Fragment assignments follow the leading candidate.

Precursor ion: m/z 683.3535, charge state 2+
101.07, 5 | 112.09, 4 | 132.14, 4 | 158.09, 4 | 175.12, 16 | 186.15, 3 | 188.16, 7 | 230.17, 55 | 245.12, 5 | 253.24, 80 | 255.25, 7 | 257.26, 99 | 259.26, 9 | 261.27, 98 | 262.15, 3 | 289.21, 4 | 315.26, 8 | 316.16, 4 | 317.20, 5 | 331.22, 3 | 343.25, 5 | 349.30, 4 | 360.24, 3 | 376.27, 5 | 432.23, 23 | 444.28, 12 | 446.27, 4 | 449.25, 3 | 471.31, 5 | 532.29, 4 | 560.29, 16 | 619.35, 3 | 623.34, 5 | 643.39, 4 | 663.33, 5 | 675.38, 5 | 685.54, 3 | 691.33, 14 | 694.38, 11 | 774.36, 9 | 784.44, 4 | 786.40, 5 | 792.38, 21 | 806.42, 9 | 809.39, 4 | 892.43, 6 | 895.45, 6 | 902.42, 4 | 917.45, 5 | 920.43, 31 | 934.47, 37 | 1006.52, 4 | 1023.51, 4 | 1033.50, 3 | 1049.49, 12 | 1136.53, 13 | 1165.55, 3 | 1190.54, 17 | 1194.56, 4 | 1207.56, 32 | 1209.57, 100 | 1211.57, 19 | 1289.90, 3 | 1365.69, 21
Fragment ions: 175.12 is y1; 262.15 is y2; 446.27 is y4; 675.38 is y6; 806.42 is y7; 934.47 is y8; 1049.49 is y9; 317.20 is b1; 432.23 is b2; 560.29 is b3; 691.33 is b4; 792.38 is b5; 920.43 is b6; 158.09 is y1-17; 245.12 is y2-17; 316.16 is y3-17; 917.45 is y8-17; 774.36 is b5-18; 902.42 is b6-18; 289.21 is a1; 532.29 is a3; 663.33 is a4; 892.43 is a6; 1365.69 is p; 101.07 is imm. Q; 112.09 is imm. R-17; 230.17 is tag ion
Proposed sequence: (tmt)-SDQMTQIASR, 99%
Mods: a TMT 6/10/11-plex tag on the N-terminus | Chemical formula: C52[13C]4H97N16[15N]O20S | Calculated mass: 1364.6921 Da | Precursor error: +0.3 ppm | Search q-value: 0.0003 | From protein: Laminin, gamma 1 (MGAL_10B079776, A0A8B6GPC6) | Residues: 1202-1211 | Order not shown by the fragments: I7-A8

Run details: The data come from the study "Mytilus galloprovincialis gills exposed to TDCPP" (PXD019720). Sample from Mytilus galloprovincialis. Experimental condition: run type: fraction series; material: gills; mixed conditions: control, solvent control (acetone) and TDCPP 10 µg/L at 7 and 28 days; extract: high pH reversed-phase peptide fraction; fraction: fraction 4. Proteins were subjected to digestion with trypsin. Analysis was carried out on LTQ Orbitrap Elite.